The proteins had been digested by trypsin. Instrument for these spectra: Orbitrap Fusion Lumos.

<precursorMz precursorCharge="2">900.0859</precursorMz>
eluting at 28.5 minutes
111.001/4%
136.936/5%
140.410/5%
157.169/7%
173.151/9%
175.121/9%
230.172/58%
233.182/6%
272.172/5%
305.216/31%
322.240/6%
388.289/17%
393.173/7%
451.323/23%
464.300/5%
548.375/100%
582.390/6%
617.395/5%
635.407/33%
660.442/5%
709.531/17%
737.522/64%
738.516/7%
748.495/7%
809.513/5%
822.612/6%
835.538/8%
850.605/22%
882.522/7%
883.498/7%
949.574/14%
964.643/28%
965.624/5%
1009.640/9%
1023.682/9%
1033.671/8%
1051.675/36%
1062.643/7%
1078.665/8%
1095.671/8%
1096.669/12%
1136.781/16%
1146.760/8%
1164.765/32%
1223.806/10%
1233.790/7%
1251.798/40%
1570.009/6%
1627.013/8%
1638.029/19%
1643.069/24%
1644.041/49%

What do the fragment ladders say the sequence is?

The precursor sits at m/z 900.0859 with charge 2+, so the neutral mass is 1798.157 Da.

y-ion series, C-terminus onward, starting at 19.018 (water plus a proton):
y1 451.323: +432.305 = K(+304.21)
y2 548.375: +97.052 = P
y3 635.407: +87.032 = S
y4 748.495: +113.088 = L/I
y6 949.574: +201.079 = possibly N + S
y7 1062.643: +113.069 = L/I
What remains between the final y ion and the whole peptide (MH+)? 736.52 = K(+304.21) with the terminal +304.21

Reading from the N-terminal end, the b series starts at a proton (1.007):
b1 737.522: +736.515 = K(+304.21) with the terminal +304.21
b2 850.605: +113.083 = L/I
b3 964.643: +114.038 = N
b4 1051.675: +87.032 = S
b5 1164.765: +113.090 = L/I
b6 1251.798: +87.033 = S
Gap from the last b ion to MH+ - H2O: 529.36 = possibly K(+304.21) + P

The peptide that matches is (tmtpro)-K(tmtpro)INSLSPK(tmtpro), with a calculated mass of 1798.150 Da. Note that the steps do not separate L from I.

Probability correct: 99%
Fragment matches:
whole tag	305.216
y1+	451.323
y2+	548.375
y3-H2O+	617.395
y3+	635.407
a1+	709.531
b1+	737.522
y4+	748.495
a2+	822.612
b2+	850.605
y6+	949.574
b3+	964.643
a4+	1023.682
b4-H2O+	1033.671
b4+	1051.675
y7+	1062.643
b5-H2O+	1146.760
b5+	1164.765
a6+	1223.806
b6-H2O+	1233.790
b6+	1251.798